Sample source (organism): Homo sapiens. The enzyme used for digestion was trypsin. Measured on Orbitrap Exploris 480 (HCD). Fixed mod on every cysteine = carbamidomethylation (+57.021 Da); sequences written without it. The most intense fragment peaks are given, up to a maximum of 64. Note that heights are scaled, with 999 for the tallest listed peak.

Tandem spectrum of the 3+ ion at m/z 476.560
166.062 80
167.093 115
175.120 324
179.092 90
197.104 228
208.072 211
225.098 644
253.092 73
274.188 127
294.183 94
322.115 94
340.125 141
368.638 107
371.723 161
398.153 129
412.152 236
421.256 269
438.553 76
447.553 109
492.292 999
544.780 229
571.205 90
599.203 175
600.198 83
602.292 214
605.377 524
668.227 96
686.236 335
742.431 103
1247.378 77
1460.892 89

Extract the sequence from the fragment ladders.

For precursor m/z 476.560 and charge 3+: neutral mass 1426.658 Da.

Start at 19.018 (water plus a proton) and follow the y series from the C-terminus:
y1 175.120: +156.102 = R
y2 274.188: +99.068 = V
y3 421.256: +147.068 = F
y4 492.292: +71.036 = A
y5 605.377: +113.085 = L/I
y6 742.431: +137.054 = H
Step from the final y ion to the whole peptide (MH+): 685.23 = unidentified residues

b series | from N-terminus | start H+ (1.007):
b2 225.098: +224.091 = a gap that could be H + S
b3 340.125: +115.027 = D
b? 571.205: +231.080 = a gap that could be A + C(+57.02)
b? 686.236: +115.031 = D

From these steps alone: [224.091]D[231.080]DHLAFVR. L stands for leucine or isoleucine, which have the same mass.

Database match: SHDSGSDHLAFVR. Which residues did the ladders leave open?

The gap of 224.091 is SH, calculated 224.091.
The gap of 231.080 is SGS, calculated 231.086.
Total: 1426.659 Da calculated, 1426.658 Da from the precursor.

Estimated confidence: secure, 99%
Ions assigned: 492.292 y(4), 225.098 b(2), 605.377 y(5), 686.236 b(7), 175.120 y(1), 421.256 y(3), 412.152 b(8)²⁺, 544.780 y(10)²⁺, 197.104 a(2), 602.292 y(11)²⁺, 371.723 y(6)²⁺, 340.125 b(3), 274.188 y(2), 447.553 y(12)³⁺, 742.431 y(6), 668.227 b(7)-H2O, 322.115 b(3)-H2O, 571.205 b(6), 253.092 HD internal